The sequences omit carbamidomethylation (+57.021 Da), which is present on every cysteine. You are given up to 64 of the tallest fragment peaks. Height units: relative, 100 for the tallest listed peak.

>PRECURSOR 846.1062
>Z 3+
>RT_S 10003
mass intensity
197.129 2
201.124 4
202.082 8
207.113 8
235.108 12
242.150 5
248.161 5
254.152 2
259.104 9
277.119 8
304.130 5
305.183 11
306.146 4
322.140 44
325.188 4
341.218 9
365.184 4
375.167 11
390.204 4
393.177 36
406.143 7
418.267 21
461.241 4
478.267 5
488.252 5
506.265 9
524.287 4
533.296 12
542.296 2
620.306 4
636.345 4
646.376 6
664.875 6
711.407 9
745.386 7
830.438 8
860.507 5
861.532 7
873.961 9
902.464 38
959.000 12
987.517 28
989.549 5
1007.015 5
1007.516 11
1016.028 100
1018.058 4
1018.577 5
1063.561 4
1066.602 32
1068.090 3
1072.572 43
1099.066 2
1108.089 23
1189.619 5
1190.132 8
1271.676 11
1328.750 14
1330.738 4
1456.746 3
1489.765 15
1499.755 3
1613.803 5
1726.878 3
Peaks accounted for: y20++ at 1016.028 | b3 at 322.140 | y21++ at 1072.572 | y17++ at 902.464 | b4 at 393.177 | y19++ at 987.517 | y22++ at 1108.089 | y4 at 418.267 | y13 at 1489.765 | AY internal at 235.108 | y5 at 533.296 | y18++ at 959.000 | y3 at 305.183 | y20-NH3++ at 1007.516 | b4-H2O at 375.167 | LGGL internal at 341.218 | b5 at 506.265 | y16++ at 873.961 | AY-CO internal at 207.113 | GSG internal at 202.082 | y15++ at 830.438 | y13++ at 745.386 | y6 at 646.376 | y20-H2O++ at 1007.015 | a5 at 478.267 | b3-H2O at 304.130 | y9 at 989.549 | y23++ at 1189.619 | ALG internal at 242.150 | y8 at 860.507 | y2 at 248.161 | b5-H2O at 488.252 | y21-H2O++ at 1063.561 | b7 at 620.306 | a4 at 365.184 | AYA internal at 306.146 | y4-NH3++ at 201.124
Peptide call: SAYALGGLGSGICPN(deam)KETLIDLGTK, probability 80%

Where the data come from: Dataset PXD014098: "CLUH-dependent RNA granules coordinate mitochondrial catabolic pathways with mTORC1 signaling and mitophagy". Species of origin: Mus musculus. Recorded for this sample: material: primary hepatocytes; genotype: liver-specific Cluh knockout. Proteolysis: trypsin. The mass spectrometer used was Q Exactive, with HCD as the fragmentation method.